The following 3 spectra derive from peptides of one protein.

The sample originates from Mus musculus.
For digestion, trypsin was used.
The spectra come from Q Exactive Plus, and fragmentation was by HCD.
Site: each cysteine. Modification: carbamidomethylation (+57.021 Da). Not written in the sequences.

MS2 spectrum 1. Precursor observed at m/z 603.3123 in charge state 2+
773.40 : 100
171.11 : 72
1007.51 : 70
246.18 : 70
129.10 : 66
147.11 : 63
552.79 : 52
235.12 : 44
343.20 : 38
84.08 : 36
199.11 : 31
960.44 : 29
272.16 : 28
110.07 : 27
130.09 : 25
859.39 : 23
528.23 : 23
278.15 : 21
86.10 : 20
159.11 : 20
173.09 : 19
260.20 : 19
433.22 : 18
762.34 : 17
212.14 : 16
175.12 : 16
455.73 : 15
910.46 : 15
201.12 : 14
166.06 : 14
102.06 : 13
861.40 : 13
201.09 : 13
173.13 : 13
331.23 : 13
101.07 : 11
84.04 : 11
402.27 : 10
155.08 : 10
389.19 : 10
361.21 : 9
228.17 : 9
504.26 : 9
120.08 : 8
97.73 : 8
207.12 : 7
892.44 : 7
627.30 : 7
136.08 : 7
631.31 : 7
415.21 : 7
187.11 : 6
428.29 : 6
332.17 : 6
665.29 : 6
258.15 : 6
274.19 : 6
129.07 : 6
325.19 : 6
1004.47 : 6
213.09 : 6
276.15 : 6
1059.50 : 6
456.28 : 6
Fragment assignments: 147.11: y1; 246.18: y2; 361.21: y3; 773.40: y7; 910.46: y8; 455.73: y8^2; 1007.51: y9; 504.26: y9^2; 552.79: y10^2; 199.11: b2; 433.22: b4; 960.44: b9; 1059.50: b10; 129.10: y1-H2O; 130.09: y1-NH3; 228.17: y2-H2O; 343.20: y3-H2O; 892.44: y8-H2O; 278.15: b3-H2O; 415.21: b4-H2O; 171.11: a2; 159.11: internal-SV-CO; 187.11: internal-SV; 207.12: internal-PH-CO; 235.12: internal-PH; 332.17: internal-PPH; 528.23: internal-PSVED; 627.30: internal-PSVEDV; 84.04: imm(E-H2O); 84.08: imm(K-NH3); 102.06: imm(E); 110.07: imm(H)
Hits:
- TPPHPSVEDVK, confident, 99%

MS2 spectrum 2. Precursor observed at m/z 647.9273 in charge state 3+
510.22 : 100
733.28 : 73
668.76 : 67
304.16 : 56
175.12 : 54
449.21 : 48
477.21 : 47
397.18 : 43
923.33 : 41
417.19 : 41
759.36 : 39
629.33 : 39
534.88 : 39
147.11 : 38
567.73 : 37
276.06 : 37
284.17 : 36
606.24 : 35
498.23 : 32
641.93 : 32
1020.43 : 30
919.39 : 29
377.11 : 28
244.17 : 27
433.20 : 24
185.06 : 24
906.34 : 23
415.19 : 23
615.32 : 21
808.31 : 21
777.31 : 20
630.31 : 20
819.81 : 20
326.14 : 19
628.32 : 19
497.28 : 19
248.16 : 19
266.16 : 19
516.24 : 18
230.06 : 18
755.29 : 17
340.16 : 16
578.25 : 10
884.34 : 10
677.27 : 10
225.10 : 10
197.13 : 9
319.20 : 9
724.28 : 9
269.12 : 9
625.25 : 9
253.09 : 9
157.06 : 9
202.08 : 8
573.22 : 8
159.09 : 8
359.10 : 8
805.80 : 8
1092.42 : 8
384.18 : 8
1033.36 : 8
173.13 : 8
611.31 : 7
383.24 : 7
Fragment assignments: 175.12: y1; 304.16: y2; 433.20: y3; 677.27: y5; 417.19: y6^2; 510.22: y8^2; 567.73: y9^2; 625.25: y10^2; 668.76: y11^2; 733.28: y12^2; 534.88: y13^3; 573.22: y14^3; 477.21: b4; 808.31: b7; 923.33: b8; 755.29: b13^2; 819.81: b14^2; 884.34: b15^2; 415.19: y3-H2O; 724.28: y12-H2O^2; 197.13: a2; 449.21: a4; 641.93: precursor-H2O^3; 225.10: internal-DH-CO; 253.09: internal-DH
Hits:
- (-17.03)-QLDHESDDADREDEER, confident, 99%
Further peaks fit a co-eluting peptide: CDTCMMNVHK (2+), giving 147.11: y1; 276.06: b2; 284.17: y2; 377.11: b3; 383.24: y3; 497.28: y4; 628.32: y5; 759.36: y6; 919.39: y7

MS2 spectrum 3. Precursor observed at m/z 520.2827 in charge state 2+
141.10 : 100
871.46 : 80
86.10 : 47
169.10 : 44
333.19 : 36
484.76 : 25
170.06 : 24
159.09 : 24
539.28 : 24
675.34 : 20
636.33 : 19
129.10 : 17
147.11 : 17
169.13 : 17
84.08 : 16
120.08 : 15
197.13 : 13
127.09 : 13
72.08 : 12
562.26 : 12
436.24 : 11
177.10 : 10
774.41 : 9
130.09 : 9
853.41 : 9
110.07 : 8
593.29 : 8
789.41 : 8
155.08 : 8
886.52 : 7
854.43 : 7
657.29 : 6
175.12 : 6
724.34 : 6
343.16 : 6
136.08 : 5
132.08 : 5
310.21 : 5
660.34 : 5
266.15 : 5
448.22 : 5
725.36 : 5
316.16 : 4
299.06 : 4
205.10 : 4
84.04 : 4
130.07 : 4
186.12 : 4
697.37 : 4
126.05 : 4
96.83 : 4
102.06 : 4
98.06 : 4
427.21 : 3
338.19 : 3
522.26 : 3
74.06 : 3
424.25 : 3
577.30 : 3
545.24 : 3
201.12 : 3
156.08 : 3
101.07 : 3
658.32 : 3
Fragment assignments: 147.11: y1; 333.19: y2; 448.22: y3; 562.26: y4; 675.34: y5; 774.41: y6; 871.46: y7; 436.24: y7^2; 484.76: y8^2; 169.10: b2; 266.15: b3; 129.10: y1-H2O; 130.09: y1-NH3; 316.16: y2-NH3; 545.24: y4-NH3; 658.32: y5-NH3; 854.43: y7-NH3; 141.10: a2; 169.13: internal-PV-CO; 197.13: internal-PV; 310.21: internal-PVL; 343.16: internal-LND; 424.25: internal-PVLN; 539.28: internal-PVLND; 636.33: internal-PPVLND; 725.36: internal-PVLNDW; 72.08: imm(V); 84.08: imm(K-NH3); 86.10: imm(L/I); 159.09: imm(W)
Hits:
- APPVLNDWK, confident, 99%

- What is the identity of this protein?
  DmX-like protein 2 (Dmxl2, Q8BPN8).